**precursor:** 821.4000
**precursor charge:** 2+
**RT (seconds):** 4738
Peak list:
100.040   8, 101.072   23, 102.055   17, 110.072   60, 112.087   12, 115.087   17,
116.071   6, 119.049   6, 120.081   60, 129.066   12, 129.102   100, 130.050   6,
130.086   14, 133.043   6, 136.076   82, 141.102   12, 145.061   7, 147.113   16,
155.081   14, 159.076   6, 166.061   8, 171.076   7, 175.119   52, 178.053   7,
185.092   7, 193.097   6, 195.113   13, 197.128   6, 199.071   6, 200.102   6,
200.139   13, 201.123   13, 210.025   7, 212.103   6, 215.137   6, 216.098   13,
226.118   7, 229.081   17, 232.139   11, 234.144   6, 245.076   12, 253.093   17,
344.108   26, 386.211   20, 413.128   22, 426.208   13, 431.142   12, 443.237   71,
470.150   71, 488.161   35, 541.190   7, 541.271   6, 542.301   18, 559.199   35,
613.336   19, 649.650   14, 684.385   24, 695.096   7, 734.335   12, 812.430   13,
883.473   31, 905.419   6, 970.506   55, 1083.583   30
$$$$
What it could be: {"(carb)-GENSGALSAQAAVGPGGR": 0.99}
Precursor mass error: -0.7 ppm; Explained intensity: 34%; Cleavages seen: 11 of 17; Taxon: Homo sapiens; Neutral mass: 1640.785 Da; Residues whose order the peaks leave open: G1-A6, P15-G16
Annotation: 101.072 imm. Q, 102.055 imm. E, 112.087 imm. R-NH3, 175.119 y1, 212.103 internal GPG, 216.098 internal SGA, 232.139 y2, 386.211 y4, 426.208 y5-NH3, 443.237 y5, 541.190 b6-H2O, 542.301 y6, 613.336 y7, 684.385 y8, 812.430 y9, 883.473 y10, 970.506 y11, 1083.583 y12

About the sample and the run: Sampled organism(s): Homo sapiens. Sample conditions: material: peripheral blood mononuclear cells; treatment: inflammatory stimulation plus dexamethasone; extract: nuclear proteins; method: Q Exactive LC-MS/MS. The technique used to fragment the peptides was HCD.